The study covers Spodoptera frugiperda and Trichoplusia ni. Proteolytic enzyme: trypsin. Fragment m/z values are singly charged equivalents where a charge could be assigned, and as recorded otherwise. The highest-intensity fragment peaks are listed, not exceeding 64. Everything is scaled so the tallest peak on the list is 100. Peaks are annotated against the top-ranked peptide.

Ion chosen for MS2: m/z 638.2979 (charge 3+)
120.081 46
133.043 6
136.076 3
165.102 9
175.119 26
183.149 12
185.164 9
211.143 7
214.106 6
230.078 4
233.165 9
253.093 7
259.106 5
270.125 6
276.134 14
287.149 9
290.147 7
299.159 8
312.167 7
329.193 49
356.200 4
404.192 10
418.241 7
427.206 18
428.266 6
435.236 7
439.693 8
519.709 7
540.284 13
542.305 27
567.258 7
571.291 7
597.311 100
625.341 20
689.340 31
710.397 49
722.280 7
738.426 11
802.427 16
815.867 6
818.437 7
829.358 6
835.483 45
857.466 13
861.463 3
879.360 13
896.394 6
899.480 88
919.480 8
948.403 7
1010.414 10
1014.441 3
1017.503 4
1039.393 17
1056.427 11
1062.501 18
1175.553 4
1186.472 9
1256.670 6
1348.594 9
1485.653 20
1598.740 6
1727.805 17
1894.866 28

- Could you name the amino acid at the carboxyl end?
  R, arginine.

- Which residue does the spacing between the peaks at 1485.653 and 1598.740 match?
  The spacing of 113.087 matches leucine or isoleucine (L/I), whose residue mass is 113.084.

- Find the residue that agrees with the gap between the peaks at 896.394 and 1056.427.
  The interval measures 160.033 and matches cysteine (C) with carbamidomethylation, residue mass 160.031.

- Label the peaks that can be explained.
  175.119 y1 +R, 290.147 y2 +D, 427.206 y3 +H, 214.106 y3++, 540.284 y4 +L, 597.311 y5 +G, 299.159 y5++, 710.397 y6 +L, 857.466 y7 +F, 1017.503 y8 +C[+57.0215], 1348.594 y11 +DTD, 1485.653 y12 +H, 1598.740 y13 +I, 896.394 b7, 1056.427 b8 +C[+57.0215], 879.360 b7-NH3, 439.693 b7-H2O++, 1039.393 b8-NH3, 519.709 b8-H2O++, 1186.472 b9-NH3, 287.149 a2, 253.093 int. HD, 120.081 Imm-F, 133.043 Imm-C(cam)

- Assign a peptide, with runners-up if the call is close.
  QWIHDTDC[+57.0215]FLGLHDR 0.99